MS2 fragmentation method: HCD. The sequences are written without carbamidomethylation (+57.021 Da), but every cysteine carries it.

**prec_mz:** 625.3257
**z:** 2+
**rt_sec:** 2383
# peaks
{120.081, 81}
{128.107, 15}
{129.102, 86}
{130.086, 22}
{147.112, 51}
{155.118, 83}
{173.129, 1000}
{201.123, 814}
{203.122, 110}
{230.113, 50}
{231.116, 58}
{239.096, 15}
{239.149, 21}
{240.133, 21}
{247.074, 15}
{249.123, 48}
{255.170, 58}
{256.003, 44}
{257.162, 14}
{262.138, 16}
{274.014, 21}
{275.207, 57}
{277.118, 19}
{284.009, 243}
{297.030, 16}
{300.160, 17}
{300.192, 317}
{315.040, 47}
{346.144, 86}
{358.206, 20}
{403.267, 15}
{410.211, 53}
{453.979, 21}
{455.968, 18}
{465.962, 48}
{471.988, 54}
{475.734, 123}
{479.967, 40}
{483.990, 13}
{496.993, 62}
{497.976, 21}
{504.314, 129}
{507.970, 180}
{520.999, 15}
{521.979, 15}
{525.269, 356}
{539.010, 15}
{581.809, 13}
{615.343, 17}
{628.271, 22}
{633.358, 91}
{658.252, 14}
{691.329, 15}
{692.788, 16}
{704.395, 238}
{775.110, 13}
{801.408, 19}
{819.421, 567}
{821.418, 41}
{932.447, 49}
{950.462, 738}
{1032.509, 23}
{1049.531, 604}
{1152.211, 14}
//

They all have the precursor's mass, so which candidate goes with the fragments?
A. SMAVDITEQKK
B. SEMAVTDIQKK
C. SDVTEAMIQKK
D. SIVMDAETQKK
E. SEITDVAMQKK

D; SIVMDAETQKK. The b and y ions that match come to 5 for A, 4 for B, 4 for C, 15 for D and 4 for E.

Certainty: confident, 99%
Fragment annotation: {"147.11": "y1", "275.21": "y2", "403.27": "y3", "504.31": "y4", "633.36": "y5", "704.40": "y6", "819.42": "y7", "410.21": "y7++", "950.46": "y8", "475.73": "y8++", "1049.53": "y9", "525.27": "y9++", "581.81": "y10++", "201.12": "b2", "300.19": "b3", "129.10": "y1-H2O", "130.09": "y1-NH3", "615.34": "y5-H2O", "801.41": "y7-H2O", "932.45": "y8-H2O", "1032.51": "y9-NH3", "173.13": "a2", "203.12": "int VM-CO", "230.11": "int TQ", "231.12": "int VM", "247.07": "int MD", "257.16": "int QK", "346.14": "int VMD", "358.21": "int TQK"}